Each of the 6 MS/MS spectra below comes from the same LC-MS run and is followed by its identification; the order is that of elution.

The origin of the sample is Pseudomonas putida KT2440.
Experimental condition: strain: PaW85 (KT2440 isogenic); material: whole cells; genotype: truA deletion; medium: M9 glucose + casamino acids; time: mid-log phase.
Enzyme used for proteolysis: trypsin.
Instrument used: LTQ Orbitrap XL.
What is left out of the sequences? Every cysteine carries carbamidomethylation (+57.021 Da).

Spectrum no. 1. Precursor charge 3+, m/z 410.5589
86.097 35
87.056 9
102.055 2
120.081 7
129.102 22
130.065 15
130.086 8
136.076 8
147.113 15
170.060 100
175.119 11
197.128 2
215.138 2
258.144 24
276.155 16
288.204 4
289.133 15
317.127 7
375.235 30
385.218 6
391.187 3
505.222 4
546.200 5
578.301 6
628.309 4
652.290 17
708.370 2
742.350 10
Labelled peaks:
ion	m/z
imm. L/I	86.097
y3	375.235
y1	175.119
b6	742.350
imm. N	87.056
b3	385.218
b5	628.309
y2	288.204
imm. E	102.055
Assignment: RLDENNISLR - very strong, 99%
Error: +2.0 ppm
Protein's organism: Pseudomonas putida

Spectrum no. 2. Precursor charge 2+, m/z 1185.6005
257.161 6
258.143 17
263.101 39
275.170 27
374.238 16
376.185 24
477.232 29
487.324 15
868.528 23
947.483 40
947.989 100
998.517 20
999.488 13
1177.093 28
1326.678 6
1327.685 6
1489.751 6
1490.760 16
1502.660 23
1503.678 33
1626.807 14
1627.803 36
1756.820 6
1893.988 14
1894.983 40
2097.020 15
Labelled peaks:
ion	m/z
y17++	947.483
b2	263.101
b4	477.232
precursor-NH3++	1177.093
y2	275.170
b3	376.185
b13	1502.660
y8	868.528
y2-NH3	258.143
y3	374.238
y4	487.324
y14	1626.807
y13	1489.751
y12 iso1	1327.685
y2-H2O	257.161
y12	1326.678
Assignment: DFLTPVAHYEEAEGPVQLVQK - very strong, 99%
Error: -1.6 ppm
Protein's organism: Pseudomonas putida

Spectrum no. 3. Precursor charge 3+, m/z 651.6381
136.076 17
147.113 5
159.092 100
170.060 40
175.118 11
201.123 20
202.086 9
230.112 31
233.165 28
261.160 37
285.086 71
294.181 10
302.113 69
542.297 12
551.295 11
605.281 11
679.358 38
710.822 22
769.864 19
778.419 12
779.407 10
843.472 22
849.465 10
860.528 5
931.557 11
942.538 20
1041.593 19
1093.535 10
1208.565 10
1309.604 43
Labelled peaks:
ion	m/z
imm. W	159.092
b2	302.113
y11	1309.604
y5	679.358
int TQ	230.112
y12-NH3++	710.822
y13++	769.864
y4	542.297
y6	778.419
y7	849.465
y2	294.181
y10	1208.565
y9	1093.535
y1	147.113
Assignment: WDITQTDDEAVHTFFK - very strong, 99%
Error: -1.4 ppm
Protein's organism: Pseudomonas putida

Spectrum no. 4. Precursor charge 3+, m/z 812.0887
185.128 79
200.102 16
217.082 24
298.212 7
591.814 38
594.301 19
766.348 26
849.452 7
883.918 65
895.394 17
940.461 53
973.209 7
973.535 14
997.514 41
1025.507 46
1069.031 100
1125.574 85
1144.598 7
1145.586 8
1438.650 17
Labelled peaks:
ion	m/z
y20++	1069.031
y21++	1125.574
b2	185.128
y16++	883.918
y17++	940.461
y19++	1025.507
y7	766.348
y5	594.301
y13	1438.650
y8	895.394
b3	298.212
Assignment: AILSGLLSQIGQKTEEGDYQGAR - strong, 90%
Error: -2.3 ppm
Protein's organism: Pseudomonas putida

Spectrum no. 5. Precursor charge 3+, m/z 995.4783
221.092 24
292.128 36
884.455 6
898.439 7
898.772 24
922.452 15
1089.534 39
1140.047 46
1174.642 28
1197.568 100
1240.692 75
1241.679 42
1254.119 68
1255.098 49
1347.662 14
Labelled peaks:
ion	m/z
b22++	1197.568
y22++	1254.119
y20++	1140.047
y19++	1089.534
b3	292.128
b2	221.092
y23+++	898.439
y15++	884.455
Assignment: GYAWLDTGTHDSLLEASQYIATMERR - strong, 90%
Error: -0.1 ppm
Protein's organism: Pseudomonas putida

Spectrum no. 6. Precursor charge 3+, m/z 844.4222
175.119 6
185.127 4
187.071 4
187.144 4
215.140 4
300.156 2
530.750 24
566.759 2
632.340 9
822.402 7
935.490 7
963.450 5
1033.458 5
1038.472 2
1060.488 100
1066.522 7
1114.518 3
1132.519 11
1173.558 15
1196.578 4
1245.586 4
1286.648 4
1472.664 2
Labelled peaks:
ion	m/z
y10	1060.488
y10++	530.750
y11	1173.558
b11	1132.519
y6	632.340
y1	175.119
b10	1033.458
y9	963.450
int LT	215.140
b2	187.071
b12	1245.586
int AI	185.127
y12	1286.648
int LT-CO	187.144
b11-H2O	1114.518
b3	300.156
Assignment: GELTSDDMAIVLLLPTDDAALSDR - strong, 90%
Error: -1.0 ppm
Protein's organism: Pseudomonas putida